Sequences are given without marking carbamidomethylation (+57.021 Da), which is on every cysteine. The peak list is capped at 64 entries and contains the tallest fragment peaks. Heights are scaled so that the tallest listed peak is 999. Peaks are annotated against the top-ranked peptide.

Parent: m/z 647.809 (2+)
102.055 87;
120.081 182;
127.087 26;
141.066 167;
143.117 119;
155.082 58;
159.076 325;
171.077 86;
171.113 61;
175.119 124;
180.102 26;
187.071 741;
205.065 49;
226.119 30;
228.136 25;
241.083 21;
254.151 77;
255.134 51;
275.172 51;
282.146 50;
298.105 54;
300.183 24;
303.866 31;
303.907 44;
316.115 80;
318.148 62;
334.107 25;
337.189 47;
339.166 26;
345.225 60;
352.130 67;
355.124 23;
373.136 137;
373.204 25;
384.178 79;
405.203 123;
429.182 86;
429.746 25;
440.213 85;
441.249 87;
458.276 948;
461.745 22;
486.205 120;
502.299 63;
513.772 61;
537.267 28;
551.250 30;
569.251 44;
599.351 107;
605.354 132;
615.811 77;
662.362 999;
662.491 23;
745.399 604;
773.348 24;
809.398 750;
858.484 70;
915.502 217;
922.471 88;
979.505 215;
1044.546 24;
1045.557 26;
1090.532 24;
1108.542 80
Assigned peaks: imm E 102.06 | imm F 120.08 | internal GI-CO 143.12 | a2 159.08 | internal P(+15.99)G 171.08 | internal GI 171.11 | y1 175.12 | b2 187.07 | internal M(+15.99)G 205.07 | b3-H2O 298.11 | b3 316.12 | internal GIM(+15.99) 318.15 | y3 345.23 | internal M(+15.99)GF 352.13 | b4-H2O 355.12 | b4 373.14 | y7-CH4SO(2+) 373.20 | y7(2+) 405.20 | y8-CH4SO(2+) 429.75 | y4-NH3 441.25 | y4 458.28 | y8(2+) 461.75 | prec-CH4SO(2+) 615.81 | y6 662.36 | y7-CH4SO 745.40 | b8-CH4SO 773.35 | y7 809.40 | y8-CH4SO 858.48 | y9-CH4SO 915.50 | y9 979.51 | y10-CH4SO 1044.55 | y10-CH4SO iso1 1045.56 | y10-H2O 1090.53 | y10 1108.54
Candidate peptides: {"GEEGIM(+15.99)GFP(+15.99)GIR": 0.90}
Chemical formula: C55H87N15O19S
Theoretical neutral mass: 1293.6023 Da
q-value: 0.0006
Observed mass: 1293.603 Da
Order not fixed by the main ion series: G1-E2, G7-F8, G10-I11

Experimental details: The origin of the sample is Mus musculus. The sample: strain: C57BL/6J; genotype: wild type; material: peritoneum; site: distant wound; treatment: surface matrix labeling with NHS-biotin and distant injury; time: 24 hours post injury; extract: streptavidin pulldown of biotin-labeled matrix. Protein digestion was performed with trypsin. Fragmentation by HCD; spectra measured on Q Exactive HF.